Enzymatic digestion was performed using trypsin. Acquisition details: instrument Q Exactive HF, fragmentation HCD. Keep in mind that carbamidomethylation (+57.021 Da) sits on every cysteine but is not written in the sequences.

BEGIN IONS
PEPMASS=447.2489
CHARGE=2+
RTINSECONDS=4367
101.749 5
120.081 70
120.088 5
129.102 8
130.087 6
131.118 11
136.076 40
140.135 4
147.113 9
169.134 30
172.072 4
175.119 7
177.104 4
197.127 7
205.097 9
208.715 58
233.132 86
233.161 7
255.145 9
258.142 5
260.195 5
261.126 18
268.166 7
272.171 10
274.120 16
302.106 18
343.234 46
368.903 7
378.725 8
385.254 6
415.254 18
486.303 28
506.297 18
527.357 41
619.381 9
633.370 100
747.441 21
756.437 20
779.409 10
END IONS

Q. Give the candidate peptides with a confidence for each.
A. M[Oxidation]IFTIPR (prob. 0.99)

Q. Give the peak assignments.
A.
| m/z | ion |
|---|---|
| 120.081 | imm. F |
| 175.119 | y1+ |
| 197.127 | b2-CH4SO+ |
| 233.132 | a2+ |
| 255.145 | y2-NH3+ |
| 261.126 | b2+ |
| 272.171 | y2+ |
| 385.254 | y3+ |
| 486.303 | y4+ |
| 633.370 | y5+ |

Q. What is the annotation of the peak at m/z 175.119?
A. m/z 175.119 is labelled y1+, which refers to the last residue (R), charge 1+.

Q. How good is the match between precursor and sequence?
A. We calculate m/z 447.2493, so the error is -0.9 ppm.

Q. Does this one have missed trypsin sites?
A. No missed sites.